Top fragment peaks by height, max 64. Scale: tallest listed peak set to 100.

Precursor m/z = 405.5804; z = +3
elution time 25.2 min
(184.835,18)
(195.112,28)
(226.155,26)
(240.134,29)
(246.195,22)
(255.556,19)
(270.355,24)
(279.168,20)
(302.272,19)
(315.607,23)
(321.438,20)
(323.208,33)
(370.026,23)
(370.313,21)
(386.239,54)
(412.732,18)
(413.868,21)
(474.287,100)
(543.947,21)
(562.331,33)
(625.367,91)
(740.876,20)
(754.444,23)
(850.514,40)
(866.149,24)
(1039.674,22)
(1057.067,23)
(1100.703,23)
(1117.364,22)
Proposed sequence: AVPPPKPAAPAAK
Confidence: 0.90
Modified residues: none; Theoretical neutral mass: 1213.7183 Da; Share of listed intensity explained: 44%; Bonds covered: 4 of 12; Protein match: Photosystem P840 reaction center iron-sulfur protein (pscB, Q8KAY1); Protein's organism: Chlorobaculum tepidum; Precursor neutral mass: 1213.719 Da
Matched peaks: y4 (386.239) | y7 (625.367) | y9 (850.514) | y10++ (474.287) | PAA internal (240.134) | PPK internal (323.208) | PPKPAA internal (562.331)

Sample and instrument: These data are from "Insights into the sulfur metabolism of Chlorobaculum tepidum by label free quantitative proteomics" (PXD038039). Material from Chlorobaculum tepidum TLS was analysed. Experimental condition: material: extracellular sulfur globules; time: 20 hours post incubation. Peptides were produced with trypsin as the protease. Precursors were fragmented using HCD.